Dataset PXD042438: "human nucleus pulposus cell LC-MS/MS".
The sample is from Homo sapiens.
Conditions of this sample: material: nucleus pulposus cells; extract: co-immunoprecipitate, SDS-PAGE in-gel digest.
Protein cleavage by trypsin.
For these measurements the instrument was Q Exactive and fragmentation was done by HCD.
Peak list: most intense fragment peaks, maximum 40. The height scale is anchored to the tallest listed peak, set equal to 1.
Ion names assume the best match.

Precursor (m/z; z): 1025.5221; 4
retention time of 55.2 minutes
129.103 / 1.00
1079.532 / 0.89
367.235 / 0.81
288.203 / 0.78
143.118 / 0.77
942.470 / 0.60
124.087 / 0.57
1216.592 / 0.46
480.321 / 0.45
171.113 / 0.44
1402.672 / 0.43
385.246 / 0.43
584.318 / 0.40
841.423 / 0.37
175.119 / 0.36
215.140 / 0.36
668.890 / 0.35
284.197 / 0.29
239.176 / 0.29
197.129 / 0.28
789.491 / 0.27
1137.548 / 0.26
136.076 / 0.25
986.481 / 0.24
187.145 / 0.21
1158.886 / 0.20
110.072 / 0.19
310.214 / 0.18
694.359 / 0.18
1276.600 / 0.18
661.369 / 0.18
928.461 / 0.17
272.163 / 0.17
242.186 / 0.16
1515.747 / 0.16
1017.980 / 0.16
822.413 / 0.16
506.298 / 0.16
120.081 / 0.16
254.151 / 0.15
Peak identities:
y1 +R 175.119
y2 +L 288.203
y5 +YNE 694.359
y6 +F 841.423
y7 +T 942.470
y8 +H 1079.532
y9 +H 1216.592
y10 +W 1402.672
y11 +I 1515.747
y15++ 1017.980
b2 +GI 171.113
b3 +L 284.197
b4 +T 385.246
b7 +LKY 789.491
b4-H2O 367.235
b5-H2O 480.321
a2 143.118
LT-CO internal 187.145
LT-H2O internal 197.129
LT internal 215.140
LK internal 242.186
TLKY internal 506.298
H immonium 110.072
F immonium 120.081
Y immonium 136.076
Best hit: GILTLKYPIEHGIITNWDDM(ox)EKIWHHTFYNELR
Estimated confidence: fairly confident, 90%
Also possible: none
PTMs: oxidation on M20
Monoisotopic mass: 4098.0462 Da
Precursor error: +3.2 ppm
Matched intensity: 68%
Stretches of unproven order: G1-I2, L5-Y7, P8-D18, D19-K22, Y29-E31